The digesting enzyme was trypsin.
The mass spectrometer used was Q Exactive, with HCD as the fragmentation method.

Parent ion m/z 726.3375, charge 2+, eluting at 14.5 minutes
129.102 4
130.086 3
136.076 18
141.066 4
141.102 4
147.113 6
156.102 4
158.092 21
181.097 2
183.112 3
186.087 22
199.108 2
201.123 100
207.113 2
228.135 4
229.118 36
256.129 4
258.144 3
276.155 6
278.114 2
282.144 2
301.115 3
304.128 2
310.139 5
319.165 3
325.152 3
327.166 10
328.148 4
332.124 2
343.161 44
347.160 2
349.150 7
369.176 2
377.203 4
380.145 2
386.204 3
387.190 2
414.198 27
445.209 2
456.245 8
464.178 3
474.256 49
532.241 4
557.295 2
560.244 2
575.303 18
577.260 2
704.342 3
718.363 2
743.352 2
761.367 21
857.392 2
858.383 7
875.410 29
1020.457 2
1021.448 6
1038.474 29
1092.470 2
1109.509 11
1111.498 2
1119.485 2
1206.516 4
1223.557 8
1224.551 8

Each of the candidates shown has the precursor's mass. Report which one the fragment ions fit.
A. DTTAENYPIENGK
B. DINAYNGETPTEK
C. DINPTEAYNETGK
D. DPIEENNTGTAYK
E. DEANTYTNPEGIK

It's B: DINAYNGETPTEK. Matches (b and y ions) = 1 for A, 15 for B, 5 for C, 1 for D and 1 for E.

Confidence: near certain, 99%
Labelled peaks:
147.113 → y1
276.155 → y2
377.203 → y3
474.256 → y4
575.303 → y5
704.342 → y6
761.367 → y7
875.410 → y8
1038.474 → y9
1109.509 → y10
1223.557 → y11
229.118 → b2
343.161 → b3
414.198 → b4
577.260 → b5
129.102 → y1-H2O
130.086 → y1-NH3
258.144 → y2-H2O
456.245 → y4-H2O
557.295 → y5-H2O
743.352 → y7-H2O
857.392 → y8-H2O
858.383 → y8-NH3
1020.457 → y9-H2O
1021.448 → y9-NH3
1206.516 → y11-NH3
325.152 → b3-H2O
201.123 → a2
386.204 → a4
158.092 → int. NA-CO
181.097 → int. TP-H2O
186.087 → int. NA
199.108 → int. TP
228.135 → int. IN
278.114 → int. YN
301.115 → int. NGE
310.139 → int. ETP-H2O
328.148 → int. ETP
349.150 → int. NAY
464.178 → int. YNGE
136.076 → immonium Y
1224.551 → y11 isotope